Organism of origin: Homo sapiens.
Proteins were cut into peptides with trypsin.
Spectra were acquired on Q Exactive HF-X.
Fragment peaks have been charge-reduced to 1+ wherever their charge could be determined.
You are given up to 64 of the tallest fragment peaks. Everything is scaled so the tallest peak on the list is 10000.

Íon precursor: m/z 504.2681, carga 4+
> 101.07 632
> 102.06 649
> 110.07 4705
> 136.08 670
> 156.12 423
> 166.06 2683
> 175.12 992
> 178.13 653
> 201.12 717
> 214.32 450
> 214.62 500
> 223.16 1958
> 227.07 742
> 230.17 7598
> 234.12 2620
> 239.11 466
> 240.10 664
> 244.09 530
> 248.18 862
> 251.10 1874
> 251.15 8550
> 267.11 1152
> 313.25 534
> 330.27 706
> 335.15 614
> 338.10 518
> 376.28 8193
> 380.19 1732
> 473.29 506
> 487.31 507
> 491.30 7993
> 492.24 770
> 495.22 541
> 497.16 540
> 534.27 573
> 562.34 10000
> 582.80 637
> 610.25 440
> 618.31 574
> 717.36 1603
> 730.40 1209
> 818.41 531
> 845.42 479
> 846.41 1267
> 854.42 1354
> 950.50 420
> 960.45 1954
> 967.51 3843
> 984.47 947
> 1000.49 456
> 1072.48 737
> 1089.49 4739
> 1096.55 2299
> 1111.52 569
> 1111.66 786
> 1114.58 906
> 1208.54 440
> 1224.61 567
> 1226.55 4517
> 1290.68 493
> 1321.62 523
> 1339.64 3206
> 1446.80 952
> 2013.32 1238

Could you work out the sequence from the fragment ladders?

For the precursor at m/z 504.2681 in charge state 4+, the neutral mass is 2013.043 Da.

With water plus a proton (19.018) as the starting point, the y ladder from the C-terminus reads:
y1 376.28: +357.26 = K(+229.16)
y2 491.30: +115.02 = D
y3 562.34: +71.04 = A
How far from the last y ion to MH+? 1451.71 = an unresolved gap

Take a proton (1.007) as the start and read the b series from the N-terminus:
b2 251.15: +250.14 = a gap (could be H + L/I, in either order)
b3 380.19: +129.04 = E
b4 495.22: +115.03 = D
b5 610.25: +115.03 = D
b6 967.51: +357.26 = K(+229.16)
b7 1096.55: +129.04 = E
b8 1224.61: +128.06 = Q
b9 1339.64: +115.03 = D

b 1339.64 plus y 562.34 differs from the neutral mass plus two protons by 113.08 = L/I

The steps fix <gap 250.14>EDDK(+229.16)EQDLADK(+229.16), where a mass stands for residues that they leave open. L = Leu or Ile.

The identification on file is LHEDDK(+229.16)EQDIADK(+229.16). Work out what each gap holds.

250.14 = LH (calculated 250.143)
The peptide's calculated mass is 2013.042 Da.

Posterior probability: 99%
Peak identities:
376.28,y1+
491.30,y2+
562.34,y3+
251.15,b2+
380.19,b3+
495.22,b4+
610.25,b5+
967.51,b6+
1096.55,b7+
1224.61,b8+
1339.64,b9+
473.29,y2-H2O+
1321.62,b9-H2O+
223.16,a2+
239.11,int(HE-CO)
244.09,int(QD)
267.11,int(HE)
487.31,int(K(+229.16)E)
497.16,int(HEDD)
717.36,int(EDDK(+229.16))
730.40,int(DK(+229.16)EQ)
101.07,Q immonium
102.06,E immonium
110.07,H immonium
230.17,cleaved tag